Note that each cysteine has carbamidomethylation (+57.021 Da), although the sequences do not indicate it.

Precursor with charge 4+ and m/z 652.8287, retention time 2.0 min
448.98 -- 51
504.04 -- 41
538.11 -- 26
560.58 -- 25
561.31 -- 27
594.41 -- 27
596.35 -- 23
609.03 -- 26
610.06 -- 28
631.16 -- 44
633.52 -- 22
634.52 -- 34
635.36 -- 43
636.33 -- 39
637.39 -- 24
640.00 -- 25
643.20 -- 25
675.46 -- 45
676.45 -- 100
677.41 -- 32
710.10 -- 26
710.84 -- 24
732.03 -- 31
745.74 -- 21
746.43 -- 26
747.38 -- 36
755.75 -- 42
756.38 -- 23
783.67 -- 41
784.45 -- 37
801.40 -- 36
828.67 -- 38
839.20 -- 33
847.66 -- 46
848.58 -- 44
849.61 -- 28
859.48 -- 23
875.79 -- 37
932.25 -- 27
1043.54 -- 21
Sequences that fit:
1) LDIATGETIEFAEVLM(ox)IANGEEVK - 0.90
Precursor error: -5.1 ppm
Cleavages seen: 10 of 23
Neutral mass: 2607.286 Da
Order not shown by the fragments: L1-T8, I9-E10, L15-M16, G20-K24
Fragment matches:
y4 or y9++	504.04
y10++	560.58
y5	561.31
y11++	610.06
b12++	631.16
y6	675.46
y13++	710.10
b14++	745.74
y7	746.43
y14++	783.67
b8	801.40
y8	859.48
b16++	875.79
b17++	932.25
b10	1043.54

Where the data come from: Cells pelleted and boiled in SDS buffer; SDS-PAGE with six gel slices per lane; TCEP reduction, iodoacetamide alkylation, trypsin digestion; label-free HPLC-ESI-MS/MS on an LTQ Orbitrap Velos Pro. Peptides were generated by digestion with trypsin. Spectra were acquired on LTQ Orbitrap Velos. Fragment masses are of low resolution, good to about 0.5 m/z.